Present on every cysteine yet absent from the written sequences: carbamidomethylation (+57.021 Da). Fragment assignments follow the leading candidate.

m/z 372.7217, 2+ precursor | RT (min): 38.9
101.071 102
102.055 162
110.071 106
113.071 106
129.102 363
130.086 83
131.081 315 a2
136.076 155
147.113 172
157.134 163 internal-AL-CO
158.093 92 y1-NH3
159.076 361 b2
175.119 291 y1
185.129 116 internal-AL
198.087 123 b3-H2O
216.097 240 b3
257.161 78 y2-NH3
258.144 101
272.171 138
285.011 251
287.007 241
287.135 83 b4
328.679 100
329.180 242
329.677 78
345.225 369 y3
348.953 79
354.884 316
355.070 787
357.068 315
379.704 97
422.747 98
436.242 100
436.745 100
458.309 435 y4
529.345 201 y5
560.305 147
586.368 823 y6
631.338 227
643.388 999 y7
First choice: TGGALAVR
Confidence in the match: secure
PTMs: none | Formula: C31H57N11O10 | Calculated monoisotopic mass: 743.4290 Da | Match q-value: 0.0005 | From protein: Mitochondrial import inner membrane translocase subunit TIM17 (TIM17, P39515) | Protein positions: 98-105 | Species: Saccharomyces cerevisiae | Precursor neutral mass: 743.429 Da | Termini: one end was not made by the enzyme

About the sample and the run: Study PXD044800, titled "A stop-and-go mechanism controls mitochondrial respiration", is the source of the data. Derived from Saccharomyces cerevisiae. Conditions of this sample: material: mitochondria. The protease used was trypsin. Analysis was carried out on Orbitrap Exploris 480.